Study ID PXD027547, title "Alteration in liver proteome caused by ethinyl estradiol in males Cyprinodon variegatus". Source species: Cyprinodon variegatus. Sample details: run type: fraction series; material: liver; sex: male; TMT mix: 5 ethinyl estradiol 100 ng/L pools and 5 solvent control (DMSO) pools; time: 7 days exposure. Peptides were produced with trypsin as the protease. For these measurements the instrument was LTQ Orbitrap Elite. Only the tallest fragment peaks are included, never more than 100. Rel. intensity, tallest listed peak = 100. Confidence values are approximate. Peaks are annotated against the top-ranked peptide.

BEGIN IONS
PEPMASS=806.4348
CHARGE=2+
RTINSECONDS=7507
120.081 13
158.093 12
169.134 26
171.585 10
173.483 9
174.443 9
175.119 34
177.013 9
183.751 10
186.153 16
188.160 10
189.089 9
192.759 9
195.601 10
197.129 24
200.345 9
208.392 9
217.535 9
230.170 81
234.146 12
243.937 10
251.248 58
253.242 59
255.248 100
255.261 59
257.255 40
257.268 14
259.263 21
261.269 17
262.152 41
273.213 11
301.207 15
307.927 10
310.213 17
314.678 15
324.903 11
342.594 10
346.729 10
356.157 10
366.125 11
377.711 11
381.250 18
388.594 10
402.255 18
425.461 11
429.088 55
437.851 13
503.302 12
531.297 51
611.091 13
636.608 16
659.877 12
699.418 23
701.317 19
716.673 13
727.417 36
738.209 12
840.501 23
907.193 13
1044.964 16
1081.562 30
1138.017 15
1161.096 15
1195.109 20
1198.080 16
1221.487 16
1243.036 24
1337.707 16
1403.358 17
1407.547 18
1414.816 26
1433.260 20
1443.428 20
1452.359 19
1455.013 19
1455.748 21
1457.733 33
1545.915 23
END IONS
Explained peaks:
| m/z | ion |
|---|---|
| 175.119 | y1 +R |
| 262.152 | y2 +S |
| 701.317 | y5 +FYE |
| 1081.562 | y9 |
| 301.207 | b1 +(+229.16)-A |
| 402.255 | b2 +T |
| 531.297 | b3 +E |
| 727.417 | b5 +PV |
| 840.501 | b6 +I |
| 158.093 | y1-NH3 |
| 273.213 | a1 |
| 503.302 | a3 |
| 699.418 | a5 |
| 120.081 | immonium F |
| 230.170 | tag ion |
Plausible peptides: {"(+229.16)-ATEPVIAFYESR": 0.99}
PTMs: a TMT 6/10/11-plex tag on the N-terminus
Molecular formula: C71[13C]4H115N16[15N]O22
Theoretical neutral mass: 1610.8507 Da
Precursor mass error: +2.7 ppm
Bond coverage: 8 of 11
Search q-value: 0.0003
Protein: Adenylate kinase isoenzyme 1 (AK1, A0A3Q2EBU4)
Residues: 191-202
Taxon: Cyprinodon variegatus
Observed mass: 1610.855 Da
Order taken from the database: P4-V5, F8-E10